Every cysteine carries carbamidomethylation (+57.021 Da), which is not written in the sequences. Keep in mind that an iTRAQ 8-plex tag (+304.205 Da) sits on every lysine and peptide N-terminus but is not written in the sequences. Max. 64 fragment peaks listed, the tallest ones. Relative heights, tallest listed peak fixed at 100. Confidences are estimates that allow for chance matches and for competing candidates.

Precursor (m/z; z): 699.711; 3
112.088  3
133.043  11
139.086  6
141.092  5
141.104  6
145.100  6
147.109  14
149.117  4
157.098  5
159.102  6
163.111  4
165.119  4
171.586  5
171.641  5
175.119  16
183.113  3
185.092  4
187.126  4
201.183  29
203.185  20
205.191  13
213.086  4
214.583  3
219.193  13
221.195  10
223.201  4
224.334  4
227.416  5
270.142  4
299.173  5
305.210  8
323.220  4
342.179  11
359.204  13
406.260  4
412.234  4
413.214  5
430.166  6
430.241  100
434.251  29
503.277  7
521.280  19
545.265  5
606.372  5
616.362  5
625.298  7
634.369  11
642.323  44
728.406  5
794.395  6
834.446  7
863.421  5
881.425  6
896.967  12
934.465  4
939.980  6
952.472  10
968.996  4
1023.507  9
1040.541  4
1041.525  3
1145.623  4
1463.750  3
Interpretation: ESLCSAAKPDAPSR
Confidence in the match: near certain, 99%
Mods: only the fixed ones | Molecular formula: C74[13C]14H149N25[15N]2O29S | Calculated monoisotopic mass: 2096.1146 Da | Matched intensity: 63% | Cleavages seen: 12 of 13 | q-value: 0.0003 | Precursor neutral mass: 2096.111 Da | Residues the ladder does not order: P12-S13
Ion assignments:
imm. R-NH3 112.088
imm. C(cam) 133.043
internal-PS-CO 157.098
y1 175.119
internal-PS 185.092
internal-PD 213.086
intact tag 305.210
y3-NH3 342.179
y3 359.204
a1 406.260
y4-H2O 412.234
y4-NH3 413.214
y4 430.241
b1 434.251
b2-H2O 503.277
b2 521.280
y5 545.265
a3 606.372
b3-H2O 616.362
y6-NH3 625.298
b3 634.369
y6 642.323
b8^2 728.406
b4 794.395
b10^2 834.446
b5-H2O 863.421
b5 881.425
b6-H2O 934.465
b6 952.472
b7 1023.507
y11 1463.750

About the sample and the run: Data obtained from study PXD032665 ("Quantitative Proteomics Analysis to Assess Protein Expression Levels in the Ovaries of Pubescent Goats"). organism=Capra hircus. Recorded for this sample: strain: Anhui white goat; material: ovary; itraq mix: prepubertal and pubertal ovaries. Protein digestion was performed with trypsin. Spectra were acquired on Q Exactive HF.